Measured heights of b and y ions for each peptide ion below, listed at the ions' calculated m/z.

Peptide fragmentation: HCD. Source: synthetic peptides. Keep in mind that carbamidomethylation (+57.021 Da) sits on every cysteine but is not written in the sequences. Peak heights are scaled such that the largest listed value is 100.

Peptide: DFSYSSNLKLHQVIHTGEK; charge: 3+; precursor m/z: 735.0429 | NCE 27
971.013 <100> [y_17^2]
845.965 <85> [y_15^2]
927.497 <51> [y_16^2]
263.103 <32> [b_2]
802.449 <18> [y_14^2]
350.135 <16> [b_3]
571.283 <8> [y_5]
758.933 <8> [y_13^2]
783.436 <7> [y_7]
684.367 <7> [y_6]
434.225 <6> [y_4]
911.495 <6> [y_8]
1161.637 <6> [y_10]
1048.553 <5> [y_9]
147.113 <5> [y_1]
645.370 <4> [y_11^2]
646.817 <3> [b_11^2]
710.846 <2> [b_12^2]
701.912 <2> [y_12^2]
333.177 <2> [y_3]
524.780 <2> [y_9^2]
1155.568 <2> [b_10]
1029.008 <2> [b_18^2]
760.381 <1> [b_13^2]

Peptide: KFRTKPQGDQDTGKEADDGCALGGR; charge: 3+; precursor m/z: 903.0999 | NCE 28
690.335 <100> [y_7]
991.426 <94> [y_10]
951.969 <93> [b_17^2]
651.333 <93> [b_11^2]
1009.482 <91> [b_18^2]
825.363 <86> [y_16^2]
703.820 <83> [y_14^2]
794.416 <82> [b_14^2]
805.362 <76> [y_8]
1120.469 <73> [y_11]
1058.574 <52> [b_9]
858.937 <49> [b_15^2]
1210.069 <48> [b_22^2]
920.389 <47> [y_9]
529.791 <41> [b_9^2]
1023.943 <40> [y_20^2]
661.414 <36> [b_5]

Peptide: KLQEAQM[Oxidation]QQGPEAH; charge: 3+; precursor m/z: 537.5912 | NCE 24
510.231 <100> [y_5]
551.271 <38> [b_9^2]
423.213 <33> [b_7^2]
698.383 <31> [b_6]
621.264 <28> [y_11^2]
487.242 <25> [b_8^2]
638.289 <21> [y_6]
453.209 <21> [y_4]
457.195 <20> [y_8^2]
570.325 <16> [b_5]
370.245 <15> [b_3]
766.348 <14> [y_7]
579.782 <14> [b_10^2]
845.419 <13> [b_7]
499.287 <12> [b_4]
521.225 <10> [y_9^2]
156.077 <9> [y_1]
349.695 <9> [b_6^2]
227.108 <9> [y_4^2]
227.114 <9> [y_2]
556.743 <8> [y_10^2]
973.477 <8> [b_8]
383.678 <6> [y_7^2]
255.619 <6> [y_5^2]
913.383 <5> [y_8]
685.294 <4> [y_12^2]
319.648 <4> [y_6^2]
242.186 <3> [b_2]
356.156 <1> [y_3]

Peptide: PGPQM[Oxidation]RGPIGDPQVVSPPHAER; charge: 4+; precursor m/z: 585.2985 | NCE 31
674.327 <100> [b_13^2]
561.772 <70> [b_11^2]
793.395 <59> [y_7]
353.685 <54> [y_6^2]
706.363 <54> [y_6]
723.862 <49> [b_14^2]
609.310 <35> [y_5]
892.464 <21> [y_8]
397.201 <18> [y_7^2]
610.298 <15> [b_12^2]
773.396 <9> [b_15^2]
175.119 <9> [y_1]
155.081 <9> [b_2]
512.258 <8> [y_4]
475.747 <7> [b_9^2]
608.825 <7> [y_11^2]
1122.536 <7> [b_11]
305.159 <7> [y_5^2]
256.632 <6> [y_4^2]
816.912 <6> [b_16^2]
991.532 <5> [y_9]
666.339 <5> [y_12^2]
950.488 <4> [b_9]
655.332 <4> [b_19^3]
751.392 <3> [y_14^2]
446.735 <3> [y_8^2]
1007.509 <3> [b_10]
375.199 <3> [y_3]
683.329 <3> [b_6]
496.270 <2> [y_9^2]
504.258 <2> [b_10^2]
380.193 <2> [b_4]
419.205 <2> [b_8^2]

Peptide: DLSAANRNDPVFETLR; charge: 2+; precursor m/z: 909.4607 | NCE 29
861.483 <100> [y_7]
957.438 <91> [b_9]
851.947 <58> [y_15^2]
175.119 <13> [y_1]
842.411 <9> [b_8]
389.251 <8> [y_3]
1429.671 <6> [b_13]
1643.802 <4> [b_15]
1153.560 <4> [b_11]
795.405 <4> [y_14^2]
1090.553 <4> [y_9]
1300.628 <4> [b_12]
976.510 <3> [y_8]
665.362 <3> [y_5]
728.369 <3> [b_7]
288.203 <2> [y_2]
577.283 <2> [b_11^2]
623.831 <2> [y_10^2]
229.118 <2> [b_2]
518.293 <2> [y_4]
316.150 <2> [b_3]

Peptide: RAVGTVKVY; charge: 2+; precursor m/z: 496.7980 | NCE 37
584.352 <100> [b_6]
712.446 <68> [b_7]
406.261 <43> [b_8^2]
485.283 <31> [b_5]
182.081 <16> [y_1]
281.150 <14> [y_2]
384.235 <3> [b_4]
409.245 <3> [y_3]
811.515 <2> [b_8]
228.146 <2> [b_2]
327.214 <1> [b_3]